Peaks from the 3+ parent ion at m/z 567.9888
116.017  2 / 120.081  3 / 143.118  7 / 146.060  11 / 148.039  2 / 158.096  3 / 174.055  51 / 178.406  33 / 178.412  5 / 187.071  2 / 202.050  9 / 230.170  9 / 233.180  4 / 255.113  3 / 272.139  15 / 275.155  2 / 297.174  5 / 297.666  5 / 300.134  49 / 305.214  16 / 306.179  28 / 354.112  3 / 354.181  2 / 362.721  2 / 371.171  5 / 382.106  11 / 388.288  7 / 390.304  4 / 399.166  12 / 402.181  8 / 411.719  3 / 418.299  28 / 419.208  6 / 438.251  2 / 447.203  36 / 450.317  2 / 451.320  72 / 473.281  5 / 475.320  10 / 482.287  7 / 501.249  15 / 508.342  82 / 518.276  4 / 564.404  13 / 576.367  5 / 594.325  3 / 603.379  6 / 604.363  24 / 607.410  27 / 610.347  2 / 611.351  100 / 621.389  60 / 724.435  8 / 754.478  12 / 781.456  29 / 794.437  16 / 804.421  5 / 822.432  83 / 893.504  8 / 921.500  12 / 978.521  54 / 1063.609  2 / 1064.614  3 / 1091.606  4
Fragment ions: 187.071 int GE; 297.666 y(2)-NH3^2; 305.214 intact tag; 306.179 y(2)^2; 362.721 y(3)^2; 390.304 a(1); 418.299 b(1); 451.320 y(1); 475.320 b(2); 576.367 a(3); 594.325 y(2)-NH3; 604.363 b(3); 611.351 y(2); 724.435 y(3); 781.456 y(4); 794.437 a(4); 804.421 b(4)-H2O; 822.432 b(4); 893.504 a(5); 921.500 b(5); 978.521 b(6); 1063.609 a(7); 1064.614 a(7) iso1; 1091.606 b(7)
First choice: [TMTpro]-LGEW[Dioxidation]VGLC[Carbamidomethyl]K[TMTpro]
Reliability: very likely
Mods: a TMTpro tag on the N-terminus, dioxidation on W4, carbamidomethylation on C8 and a TMTpro tag on K9
Molecular formula: C64[13C]14H126N14[15N]4O21S
Error: +1.7 ppm
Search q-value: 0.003
Precursor neutral mass: 1700.945 Da
Residues whose order the peaks leave open: none

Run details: The sample is from Homo sapiens. The protease used was trypsin. Instrument and fragmentation method: Orbitrap Fusion Lumos, HCD.